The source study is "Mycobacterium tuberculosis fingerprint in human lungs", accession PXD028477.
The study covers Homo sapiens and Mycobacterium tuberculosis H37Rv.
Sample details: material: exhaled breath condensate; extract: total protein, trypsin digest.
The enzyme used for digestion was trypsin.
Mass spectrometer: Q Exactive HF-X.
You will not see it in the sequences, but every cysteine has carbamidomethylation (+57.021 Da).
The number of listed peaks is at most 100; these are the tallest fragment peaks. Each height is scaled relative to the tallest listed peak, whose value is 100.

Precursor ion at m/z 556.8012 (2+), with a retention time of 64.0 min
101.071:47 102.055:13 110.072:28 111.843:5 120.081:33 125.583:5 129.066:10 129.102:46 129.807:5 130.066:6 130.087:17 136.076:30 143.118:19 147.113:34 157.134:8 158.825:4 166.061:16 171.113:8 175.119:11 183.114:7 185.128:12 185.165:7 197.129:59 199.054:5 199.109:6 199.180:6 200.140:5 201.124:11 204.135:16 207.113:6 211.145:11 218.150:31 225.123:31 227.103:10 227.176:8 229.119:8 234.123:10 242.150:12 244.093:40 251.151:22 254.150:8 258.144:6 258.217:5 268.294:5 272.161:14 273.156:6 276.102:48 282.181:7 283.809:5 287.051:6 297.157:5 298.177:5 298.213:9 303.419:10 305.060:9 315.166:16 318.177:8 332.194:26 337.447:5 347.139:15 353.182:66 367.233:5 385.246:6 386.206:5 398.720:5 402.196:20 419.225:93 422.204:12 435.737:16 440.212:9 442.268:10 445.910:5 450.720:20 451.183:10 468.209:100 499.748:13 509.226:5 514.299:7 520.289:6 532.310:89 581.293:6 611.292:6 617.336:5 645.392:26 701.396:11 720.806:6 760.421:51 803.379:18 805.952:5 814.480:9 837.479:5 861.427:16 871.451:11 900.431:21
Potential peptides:
#1 [Gln->pyro-Glu]-QLQDLLSNAK: 99%
PTMs: cyclisation to pyroglutamate on the N-terminus
Chemical formula: C48H81N13O17
Monoisotopic mass: 1111.5873 Da
Precursor error: +0.5 ppm
Matched intensity: 58%
From protein: Transcription elongation factor GreA (greA, P9WMT9)
Location: 66-75
Species: Mycobacterium tuberculosis
Residues the ladder does not order: Q1-L2
Ions assigned: 468.209 = b4, 419.225 = y4, 532.310 = y5, 353.182 = b3, 197.129 = a2, 760.421 = y7, 101.071 = imm Q, 129.102 = y1-H2O, 244.093 = internal QD, 147.113 = y1, 225.123 = b2, 218.150 = y2, 332.194 = y3, 645.392 = y6, 402.196 = y4-NH3, 130.087 = y1-NH3, 315.166 = y3-NH3, 435.737 = y8-H2O++, 242.150 = internal LQ, 871.451 = y8-NH3, 201.124 = y2-NH3, 451.183 = b4-NH3, 440.212 = a4, 227.176 = internal LL, 229.119 = internal DL, 514.299 = y5-H2O, 258.144 = y5-NH3++, 199.180 = internal LL-CO, 581.293 = b5, 207.113 = b2-H2O, 386.206 = internal LSNA, 200.140 = y2-H2O